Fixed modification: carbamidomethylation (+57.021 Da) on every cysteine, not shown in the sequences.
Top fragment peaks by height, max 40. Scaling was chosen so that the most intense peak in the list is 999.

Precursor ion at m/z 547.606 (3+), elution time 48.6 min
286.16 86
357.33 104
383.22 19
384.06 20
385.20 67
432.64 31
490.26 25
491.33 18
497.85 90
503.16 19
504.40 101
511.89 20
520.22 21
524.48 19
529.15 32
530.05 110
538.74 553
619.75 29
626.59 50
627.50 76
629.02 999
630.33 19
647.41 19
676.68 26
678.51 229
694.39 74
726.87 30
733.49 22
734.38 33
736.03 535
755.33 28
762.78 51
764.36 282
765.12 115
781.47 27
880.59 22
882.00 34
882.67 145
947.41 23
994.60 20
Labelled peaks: y4 (490.26); y6 +FG (694.39); y8 +DA (880.59); y9 +N (994.60); y9^2 (497.85); y11^2 +YV (629.02); y12^2 +V (678.51); y13^2 +D (736.03); y14^2 +G (764.36); b3 +LGD (286.16); b4 +V (385.20); b6 +YV (647.41); b9 +NDA (947.41); y13-18^2 (726.87); y14-18^2 (755.33); a4 (357.33)
Ranked matches: {"LGDVYVNDAFGTAHR(+6.02)": "99%"}
Formula: C66[13C]6H107N21O23 | Monoisotopic mass: 1639.8050 Da | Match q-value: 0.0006 | Observed mass: 1639.796 Da | Stretches of unproven order: Y5-V6, D8-A9, F10-G11, T12-R15

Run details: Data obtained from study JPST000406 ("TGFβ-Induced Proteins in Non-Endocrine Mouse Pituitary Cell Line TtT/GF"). The sample was obtained from Mus musculus. Recorded for this sample: strain: TtT/GF; material: cultured cells; silac mix: vehicle (light) and TGFβ (heavy); fraction: fraction 11. The peptides come from proteins digested with trypsin. The instrument used was LTQ Orbitrap. Fragments were measured at unit resolution, so match them within 0.5 m/z.